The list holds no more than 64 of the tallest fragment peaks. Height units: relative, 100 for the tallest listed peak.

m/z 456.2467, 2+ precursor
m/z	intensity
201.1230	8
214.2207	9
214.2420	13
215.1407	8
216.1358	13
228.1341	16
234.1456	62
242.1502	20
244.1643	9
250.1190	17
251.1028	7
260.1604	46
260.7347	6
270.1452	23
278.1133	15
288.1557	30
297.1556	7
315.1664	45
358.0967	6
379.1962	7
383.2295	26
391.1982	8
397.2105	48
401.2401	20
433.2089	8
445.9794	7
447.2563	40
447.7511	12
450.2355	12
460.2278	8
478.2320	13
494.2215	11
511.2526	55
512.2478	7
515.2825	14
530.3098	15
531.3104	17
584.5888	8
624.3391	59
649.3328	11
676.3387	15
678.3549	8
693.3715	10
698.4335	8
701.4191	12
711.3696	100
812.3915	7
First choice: K[Lactyl]SINYSK
Certainty: 90%
Elemental formula: C40H66N10O14 | Calculated monoisotopic mass: 910.4760 Da | Mass error: +3.1 ppm | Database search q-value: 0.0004 | Measured neutral mass: 910.479 Da | Order not fixed by the main ion series: S6-K7
Peak labels: 234.1456 is y2, 397.2105 is y3, 511.2526 is y4, 624.3391 is y5, 711.3696 is y6, 288.1557 is b2, 401.2401 is b3, 515.2825 is b4, 678.3549 is b5, 216.1358 is y2-H2O, 379.1962 is y3-H2O, 494.2215 is y4-NH3, 270.1452 is b2-H2O, 383.2295 is b3-H2O, 260.1604 is a2, 201.1230 is int(SI), 228.1341 is int(IN), 250.1190 is int(NY-CO), 251.1028 is int(YS), 278.1133 is int(NY), 297.1556 is int(SIN-H2O), 315.1664 is int(SIN), 391.1982 is int(INY), 478.2320 is int(SINY)

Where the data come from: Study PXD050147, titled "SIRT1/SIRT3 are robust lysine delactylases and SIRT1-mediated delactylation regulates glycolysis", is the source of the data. Sample from Homo sapiens. Sample conditions: strain: HepG2; material: cells; health: hepatoblastoma; genotype: SIRT1 knockout; extract: lysine lactylation peptide enrichment (pan anti-Kla). Proteins were subjected to digestion with trypsin. MS instrument: Q Exactive HF | fragmentation: HCD.